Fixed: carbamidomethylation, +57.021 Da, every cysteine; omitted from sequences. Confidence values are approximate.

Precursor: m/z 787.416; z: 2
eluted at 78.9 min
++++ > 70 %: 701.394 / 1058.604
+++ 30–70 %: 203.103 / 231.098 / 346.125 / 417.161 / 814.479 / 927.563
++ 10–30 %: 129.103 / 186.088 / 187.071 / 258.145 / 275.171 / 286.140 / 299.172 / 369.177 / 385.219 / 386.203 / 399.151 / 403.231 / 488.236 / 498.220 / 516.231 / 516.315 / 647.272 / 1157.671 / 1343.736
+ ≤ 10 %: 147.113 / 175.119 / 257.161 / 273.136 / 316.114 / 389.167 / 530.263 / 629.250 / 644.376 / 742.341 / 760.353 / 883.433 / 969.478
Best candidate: TEDAVMLIGQIQQK (secure)
Modified residues: none
Chemical formula: C67H116N18O23S
Theoretical neutral mass: 1572.8181 Da
Explained intensity: 93%
Backbone bonds with an ion: 12 of 13
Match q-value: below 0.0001
Measured neutral mass: 1572.817 Da
Fragment assignments: y6 701.394; y9 1058.604; b3 346.125; y7 814.479; b4 417.161; y8 927.563; b2 231.098; a2 203.103; y3-NH3 386.203; y4 516.315; y3 403.231; y3-H2O 385.219; b5 516.231; b5-H2O 498.220; y10 1157.671; y2-NH3 258.145; y2 275.171; b4-H2O 399.151; y1-H2O 129.103; int(DAV) 286.140; a5 488.236; int(IGQ) 299.172; b6 647.272; int(DA) 187.071; int(GQ) 186.088; y12 1343.736; y5 644.376; a4 389.167; y1 147.113; y2-H2O 257.161; b7-H2O 742.341; b7 760.353; int(EDA) 316.114

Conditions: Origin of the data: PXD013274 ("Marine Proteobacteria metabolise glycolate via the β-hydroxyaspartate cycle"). Species: Paracoccus denitrificans PD1222. The sample: strain: PD1222; material: cells; time: mid-exponential phase; extract: SDS lysate, tryptic peptides (SP3). The proteins underwent trypsin digestion. Analysis was carried out on Q Exactive.